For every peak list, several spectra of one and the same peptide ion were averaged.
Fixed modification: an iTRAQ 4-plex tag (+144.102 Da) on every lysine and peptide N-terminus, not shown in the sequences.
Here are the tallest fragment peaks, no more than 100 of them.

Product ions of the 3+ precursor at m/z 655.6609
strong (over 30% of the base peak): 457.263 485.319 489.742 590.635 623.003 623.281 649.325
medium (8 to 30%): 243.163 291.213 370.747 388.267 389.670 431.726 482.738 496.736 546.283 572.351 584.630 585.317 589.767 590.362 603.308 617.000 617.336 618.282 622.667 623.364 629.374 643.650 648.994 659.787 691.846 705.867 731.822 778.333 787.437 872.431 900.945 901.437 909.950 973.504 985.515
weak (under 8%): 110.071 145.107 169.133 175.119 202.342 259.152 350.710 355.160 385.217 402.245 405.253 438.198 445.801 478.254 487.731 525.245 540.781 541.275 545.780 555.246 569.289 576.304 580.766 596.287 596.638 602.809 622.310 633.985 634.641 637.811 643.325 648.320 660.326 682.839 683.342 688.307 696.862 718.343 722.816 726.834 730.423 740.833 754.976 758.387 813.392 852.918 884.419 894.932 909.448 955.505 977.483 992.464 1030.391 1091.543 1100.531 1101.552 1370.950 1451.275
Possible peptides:
#1 SRS(ph)PGSPVGEGTGSPPK (confidence 85%)
#2 S(ph)RSPGSPVGEGTGSPPK (confidence 10%)
The peaks do not settle the modification site.
Modified residues: phosphorylation on S3 | Formula: C74[13C]6H134N23[15N]2O30P | Calculated monoisotopic mass: 1963.9608 Da
Fragment assignments (first sequence): intact tag at 145.107, y3++ at 243.163, y1 at 291.213, b5++ at 355.160, y7-H2O++ at 385.217, y2 at 388.267, b6-H2O++ at 389.670, b7-H2O++ at 438.198, b3-H3PO4 at 457.263, y9-H2O++ at 478.254, y3 at 485.319, b8-H2O++ at 487.731, b8++ at 496.736, b9++ at 525.245, b10-H3PO4++ at 540.781, b10-H3PO4++ 13C at 541.275, b3 at 555.246, b11-H3PO4++ at 569.289, y4 at 572.351, y11-H2O++ at 576.304, b10-H2O++ at 580.766, y11++ at 585.317, b10++ at 589.767, b11++ at 618.282, p-H3PO4+++ at 623.003, y5 at 629.374, b13-H3PO4++ at 648.320, b13-H2O++ at 688.307, b14-H3PO4++ at 691.846, y14-H2O++ at 696.862, y14++ at 705.867, y6 at 730.423, b14-H2O++ at 731.822, b14++ at 740.833, b6-H2O at 778.333, y7 at 787.437, y9-H2O at 955.505, y9 at 973.504, b8 at 992.464

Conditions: Taxonomy: Plasmodium falciparum. Fragmentation | HCD.